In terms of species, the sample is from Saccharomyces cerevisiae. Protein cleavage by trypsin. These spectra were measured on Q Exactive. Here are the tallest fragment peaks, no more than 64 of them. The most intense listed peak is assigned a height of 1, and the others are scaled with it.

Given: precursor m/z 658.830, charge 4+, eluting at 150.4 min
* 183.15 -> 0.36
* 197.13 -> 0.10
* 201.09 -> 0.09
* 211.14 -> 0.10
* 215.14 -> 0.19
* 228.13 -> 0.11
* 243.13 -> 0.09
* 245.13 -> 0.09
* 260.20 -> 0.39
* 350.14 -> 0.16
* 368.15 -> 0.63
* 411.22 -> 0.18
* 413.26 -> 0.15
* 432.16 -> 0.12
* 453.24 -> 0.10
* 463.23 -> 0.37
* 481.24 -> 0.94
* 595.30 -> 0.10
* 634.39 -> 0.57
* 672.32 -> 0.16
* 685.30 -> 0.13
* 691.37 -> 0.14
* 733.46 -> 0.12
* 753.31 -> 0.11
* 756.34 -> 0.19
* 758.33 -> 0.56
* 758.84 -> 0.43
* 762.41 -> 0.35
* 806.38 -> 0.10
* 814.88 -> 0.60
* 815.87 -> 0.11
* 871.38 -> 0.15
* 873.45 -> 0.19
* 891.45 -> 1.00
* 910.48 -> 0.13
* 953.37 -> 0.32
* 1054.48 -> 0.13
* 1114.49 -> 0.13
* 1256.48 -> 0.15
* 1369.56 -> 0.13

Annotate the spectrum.
y2 260.20, y5 685.30, y6 756.34, y7 871.38, y9 1114.49, y11^2 672.32, y14^2 814.88, b3 368.15, b4 481.24, b6 691.37, b7 762.41, b8 891.45, y14-17^2 806.38, b3-18 350.14, b4-18 463.23, b8-18 873.45, a4 453.24, int IP-28 183.15, int AE 201.09, int IP 211.14, int EI-28 215.14, int EI 243.13, int PLAE 411.22

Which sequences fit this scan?
ETHIPLAEILGDTKDKDAFC[Methylthio]ELK
Estimated confidence: firm, 99%

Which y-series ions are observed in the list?
y2, y5, y6, y7, y9, y11 and y14.

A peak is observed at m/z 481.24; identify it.
The signal at m/z 481.24 is annotated b4: the first 4 residues (ETHI), charge 1+.